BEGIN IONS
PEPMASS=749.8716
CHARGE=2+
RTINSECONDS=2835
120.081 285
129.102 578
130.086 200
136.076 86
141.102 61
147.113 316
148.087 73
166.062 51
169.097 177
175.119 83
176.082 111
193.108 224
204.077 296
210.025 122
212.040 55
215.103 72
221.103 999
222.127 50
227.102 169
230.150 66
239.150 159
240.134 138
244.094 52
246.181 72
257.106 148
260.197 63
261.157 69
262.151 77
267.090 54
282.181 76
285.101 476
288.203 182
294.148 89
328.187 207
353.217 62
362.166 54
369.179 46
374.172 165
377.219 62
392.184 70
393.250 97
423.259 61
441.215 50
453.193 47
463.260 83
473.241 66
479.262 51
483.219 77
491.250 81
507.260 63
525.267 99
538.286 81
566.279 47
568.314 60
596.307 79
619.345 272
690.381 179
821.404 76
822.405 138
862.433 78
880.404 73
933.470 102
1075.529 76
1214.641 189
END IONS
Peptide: M(+15.99)HPAIAGDAPEFVK
Match probability: 99%
Error: +0.0 ppm | From protein: Pyruvate ferredoxin/flavodoxin oxidoreductase family protein (TDE_0665, Q73PY0) | Residues: 635-648 | Organism: Treponema denticola | Precursor neutral mass: 1497.729 Da
Ions assigned:
* 120.081 = immonium F
* 129.102 = y1-18
* 130.086 = y1-17
* 147.113 = y1
* 221.103 = b2-64
* 244.094 = AGD internal
* 246.181 = y2
* 257.106 = a2
* 267.090 = b2-18
* 282.181 = PAI internal
* 285.101 = b2
* 353.217 = PAIA internal
* 374.172 = PEF internal
* 393.250 = y3
* 453.193 = b4
* 473.241 = PEFV internal
* 525.267 = PAIAGD internal
* 566.279 = b5
* 619.345 = y5
* 690.381 = y6
* 862.433 = y8
* 880.404 = b9
* 933.470 = y9
* 1214.641 = y12

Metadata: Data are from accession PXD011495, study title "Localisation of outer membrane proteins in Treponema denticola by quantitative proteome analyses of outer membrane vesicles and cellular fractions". The material is from Treponema denticola ATCC 35405. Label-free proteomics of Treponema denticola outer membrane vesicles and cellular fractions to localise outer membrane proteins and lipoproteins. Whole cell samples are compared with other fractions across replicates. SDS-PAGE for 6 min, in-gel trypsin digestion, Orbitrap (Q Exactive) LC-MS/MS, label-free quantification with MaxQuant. The sample: strain: ATCC 35405. Digestion was done with trypsin. Source instrument: Q Exactive.